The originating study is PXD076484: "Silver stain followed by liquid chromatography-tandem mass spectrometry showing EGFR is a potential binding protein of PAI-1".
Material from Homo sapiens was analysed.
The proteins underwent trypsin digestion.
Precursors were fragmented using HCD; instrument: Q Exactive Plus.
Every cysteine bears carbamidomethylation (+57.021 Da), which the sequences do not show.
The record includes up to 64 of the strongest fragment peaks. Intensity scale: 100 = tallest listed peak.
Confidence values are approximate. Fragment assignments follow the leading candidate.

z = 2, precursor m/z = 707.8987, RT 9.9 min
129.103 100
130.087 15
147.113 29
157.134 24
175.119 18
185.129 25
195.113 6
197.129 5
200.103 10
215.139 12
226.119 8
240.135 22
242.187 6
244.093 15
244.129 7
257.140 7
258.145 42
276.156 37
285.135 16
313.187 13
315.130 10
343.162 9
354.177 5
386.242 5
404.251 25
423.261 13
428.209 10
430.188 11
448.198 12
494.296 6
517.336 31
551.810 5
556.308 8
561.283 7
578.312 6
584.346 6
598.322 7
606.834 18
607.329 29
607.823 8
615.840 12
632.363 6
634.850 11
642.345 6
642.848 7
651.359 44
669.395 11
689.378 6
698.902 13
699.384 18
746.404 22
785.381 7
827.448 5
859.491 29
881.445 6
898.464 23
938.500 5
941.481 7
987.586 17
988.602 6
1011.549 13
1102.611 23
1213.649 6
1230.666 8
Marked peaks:
147.113 → y1 +K
276.156 → y2 +E
404.251 → y3 +K
517.336 → y4 +I
632.363 → y5 +D
746.404 → y6 +N
859.491 → y7 +L
987.586 → y8 +K
494.296 → y8++
1102.611 → y9 +D
551.810 → y9++
1230.666 → y10 +Q
615.840 → y10++
651.359 → y11++ +A
185.129 → b2 +IA
313.187 → b3 +Q
556.308 → b5 +DK
669.395 → b6 +L
898.464 → b8 +ND
1011.549 → b9 +I
634.850 → b11++ +KE
129.103 → y1-H2O
130.087 → y1-NH3
258.145 → y2-H2O
386.242 → y3-H2O
1213.649 → y10-NH3
606.834 → y10-H2O++
607.329 → y10-NH3++
642.848 → y11-NH3++
881.445 → b8-NH3
157.134 → a2
699.384 → parent-NH3++
200.103 → internal AQ
242.187 → internal KL
244.093 → internal QD
244.129 → internal DK
315.130 → internal AQD
343.162 → internal LND
Peptide candidates:
1) IAQDKLNDIKEK | 99%
Modified residues: none; Elemental formula: C61H107N17O21; Theoretical neutral mass: 1413.7827 Da; Mass error: +0.1 ppm; Backbone bonds with an ion: 11 of 11; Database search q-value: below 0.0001; Source protein: DNA repair protein RAD50 (RAD50, Q92878)